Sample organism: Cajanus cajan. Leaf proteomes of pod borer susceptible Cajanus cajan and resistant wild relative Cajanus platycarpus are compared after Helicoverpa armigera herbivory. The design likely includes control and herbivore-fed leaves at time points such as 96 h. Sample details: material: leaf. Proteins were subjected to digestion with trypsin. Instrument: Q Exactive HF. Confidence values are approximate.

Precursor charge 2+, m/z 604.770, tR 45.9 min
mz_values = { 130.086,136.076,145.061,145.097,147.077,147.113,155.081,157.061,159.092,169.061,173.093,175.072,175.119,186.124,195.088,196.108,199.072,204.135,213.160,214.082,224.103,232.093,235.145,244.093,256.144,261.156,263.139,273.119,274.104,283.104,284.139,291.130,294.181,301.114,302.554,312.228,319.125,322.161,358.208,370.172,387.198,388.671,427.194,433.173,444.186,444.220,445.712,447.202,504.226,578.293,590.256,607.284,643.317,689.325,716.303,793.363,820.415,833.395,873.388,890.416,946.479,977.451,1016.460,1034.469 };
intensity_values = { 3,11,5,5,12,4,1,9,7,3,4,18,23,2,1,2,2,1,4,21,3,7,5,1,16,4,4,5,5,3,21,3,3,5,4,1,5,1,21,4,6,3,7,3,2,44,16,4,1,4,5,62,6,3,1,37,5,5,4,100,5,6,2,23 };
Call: SSGSPWYGPDR
Match probability: 0.99
Modified residues: none
Chemical formula: C53H73N15O18
Share of listed intensity explained: 81%
Bond coverage: 8 of 10
Stretches of unproven order: P9-D10
Explained peaks:
mz,ion
175.119,y(1)
387.198,y(3)
444.220,y(4)
607.284,y(5)
793.363,y(6)
890.416,y(7)
445.712,y(7)^2
977.451,y(8)
1034.469,y(9)
175.072,b(2)
232.093,b(3)
319.125,b(4)
273.119,y(2)-NH3
370.172,y(3)-NH3
427.194,y(4)-NH3
590.256,y(5)-NH3
388.671,y(6)-NH3^2
873.388,y(7)-NH3
1016.460,y(9)-H2O
157.061,b(2)-H2O
214.082,b(3)-H2O
301.114,b(4)-H2O
147.077,a(2)
291.130,a(4)
145.061,internal SG
155.081,internal GP
256.144,internal PW-CO
284.139,internal PW
433.173,internal YGPD
447.202,internal PWY
504.226,internal PWYG
716.303,internal PWYGPD
136.076,immonium Y
159.092,immonium W